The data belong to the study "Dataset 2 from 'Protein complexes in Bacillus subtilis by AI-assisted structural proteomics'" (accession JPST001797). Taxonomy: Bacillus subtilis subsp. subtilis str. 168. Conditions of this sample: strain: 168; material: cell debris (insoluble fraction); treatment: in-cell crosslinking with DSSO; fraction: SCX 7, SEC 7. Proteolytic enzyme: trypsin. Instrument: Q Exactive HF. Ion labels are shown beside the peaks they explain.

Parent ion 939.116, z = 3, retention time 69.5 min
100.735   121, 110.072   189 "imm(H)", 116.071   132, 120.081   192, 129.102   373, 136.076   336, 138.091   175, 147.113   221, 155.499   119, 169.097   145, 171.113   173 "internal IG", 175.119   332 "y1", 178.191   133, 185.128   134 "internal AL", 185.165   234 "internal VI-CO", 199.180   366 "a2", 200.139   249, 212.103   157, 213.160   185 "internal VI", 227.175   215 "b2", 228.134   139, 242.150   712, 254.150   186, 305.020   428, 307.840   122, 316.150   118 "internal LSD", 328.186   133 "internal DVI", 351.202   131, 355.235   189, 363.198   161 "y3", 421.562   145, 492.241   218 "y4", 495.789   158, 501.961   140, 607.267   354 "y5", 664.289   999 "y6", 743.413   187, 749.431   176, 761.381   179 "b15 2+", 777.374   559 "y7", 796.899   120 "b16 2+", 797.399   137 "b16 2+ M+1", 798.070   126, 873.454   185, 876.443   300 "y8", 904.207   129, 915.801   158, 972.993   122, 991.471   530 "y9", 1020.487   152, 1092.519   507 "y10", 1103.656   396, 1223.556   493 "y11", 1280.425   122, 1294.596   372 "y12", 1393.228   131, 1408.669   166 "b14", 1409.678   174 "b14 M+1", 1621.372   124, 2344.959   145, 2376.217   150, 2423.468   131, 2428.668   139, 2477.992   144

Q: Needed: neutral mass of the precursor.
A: From (m/z − 1.00728) × 3 we get 2814.326 Da.

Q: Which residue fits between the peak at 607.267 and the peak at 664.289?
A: The gap is 57.022, which matches glycine (G), residue mass 57.021.

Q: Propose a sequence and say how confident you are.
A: {"ILSDVGHVSNEDAALAMTDVIGDETSR": "very high"}

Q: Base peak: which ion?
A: At m/z 664.289 the ion is y6, which denotes the last 6 residues (GDETSR), charge 1+.

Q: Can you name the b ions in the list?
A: b2, b14, b15 and b16.

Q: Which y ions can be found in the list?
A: y1, y3, y4, y5, y6, y7, y8, y9, y10, y11 and y12.